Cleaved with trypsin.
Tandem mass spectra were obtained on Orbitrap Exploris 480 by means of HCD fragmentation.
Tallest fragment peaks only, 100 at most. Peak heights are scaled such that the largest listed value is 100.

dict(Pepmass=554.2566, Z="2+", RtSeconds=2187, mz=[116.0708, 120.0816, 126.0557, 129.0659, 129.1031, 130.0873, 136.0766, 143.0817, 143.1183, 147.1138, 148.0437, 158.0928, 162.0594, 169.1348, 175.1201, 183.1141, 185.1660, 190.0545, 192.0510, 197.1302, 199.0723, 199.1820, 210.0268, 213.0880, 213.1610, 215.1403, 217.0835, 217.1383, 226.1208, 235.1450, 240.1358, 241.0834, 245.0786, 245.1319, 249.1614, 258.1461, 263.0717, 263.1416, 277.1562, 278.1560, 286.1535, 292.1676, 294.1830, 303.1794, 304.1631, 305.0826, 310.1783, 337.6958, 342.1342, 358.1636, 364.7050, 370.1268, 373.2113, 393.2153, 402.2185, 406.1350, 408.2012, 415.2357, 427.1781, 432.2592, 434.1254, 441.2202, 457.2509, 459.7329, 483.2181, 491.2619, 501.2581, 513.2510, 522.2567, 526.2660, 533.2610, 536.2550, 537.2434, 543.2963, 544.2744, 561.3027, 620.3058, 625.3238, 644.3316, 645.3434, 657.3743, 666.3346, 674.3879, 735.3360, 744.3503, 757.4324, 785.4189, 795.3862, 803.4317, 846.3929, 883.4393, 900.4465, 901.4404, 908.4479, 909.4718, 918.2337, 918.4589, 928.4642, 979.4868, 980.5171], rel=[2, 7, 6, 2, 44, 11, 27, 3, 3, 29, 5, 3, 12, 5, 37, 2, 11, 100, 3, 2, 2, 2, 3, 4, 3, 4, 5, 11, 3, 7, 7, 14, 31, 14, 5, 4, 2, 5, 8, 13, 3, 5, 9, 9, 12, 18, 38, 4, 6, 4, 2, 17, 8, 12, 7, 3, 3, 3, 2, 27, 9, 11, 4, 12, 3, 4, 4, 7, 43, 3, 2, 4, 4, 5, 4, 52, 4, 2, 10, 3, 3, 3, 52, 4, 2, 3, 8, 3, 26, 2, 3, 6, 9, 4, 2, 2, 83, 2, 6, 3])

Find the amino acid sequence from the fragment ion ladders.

The neutral mass is 1106.499 Da for the 2+ precursor at m/z 554.2566.

We read the y series from the C-terminus, starting from water plus a proton (19.018):
y1 175.1201: +156.1023 = R
y2 304.1631: +129.0430 = E
y3 432.2592: +128.0961 = K
y4 561.3027: +129.0435 = E
y5 674.3879: +113.0852 = L/I
y6 803.4317: +129.0438 = E
y7 918.4589: +115.0272 = D
The gap from the last y ion to the whole peptide (MH+) is 189.05, which corresponds to M(+15.99) with the terminal +42.01

For the b series, read from the N-terminus and start from a proton (1.007):
b1 190.0545: +189.0472 = M(+15.99) with the terminal +42.01
b2 305.0826: +115.0281 = D
b3 434.1254: +129.0428 = E

We match the spectrum to [+42.0106]-M[+15.9949]DEIEKER, calculated mass 1106.491 Da. The mass differences alone cannot distinguish L from I.

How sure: almost certain
Peak assignments: y1-NH3+ at 158.0928, a1+ at 162.0594, y1+ at 175.1201, b1+ at 190.0545, internal-DE-CO at 217.0835, internal-EK-H2O at 240.1358, b2-CH4SO+ at 241.0834, internal-DE at 245.0786, internal-EK at 258.1461, y2-H2O+ at 286.1535, y2+ at 304.1631, b2+ at 305.0826, y5++ at 337.6958, internal-DEI at 358.1636, b3-CH4SO+ at 370.1268, y6-H2O++ at 393.2153, y6++ at 402.2185, a3+ at 406.1350, y3-NH3+ at 415.2357, y3+ at 432.2592, b3+ at 434.1254, y7++ at 459.7329, precursor-CH4SO++ at 522.2567, y4-H2O+ at 543.2963, y4-NH3+ at 544.2744, y4+ at 561.3027, y5+ at 674.3879, y6-H2O+ at 785.4189, y6+ at 803.4317, y7-H2O+ at 900.4465, y7-NH3+ at 901.4404, y7+ at 918.4589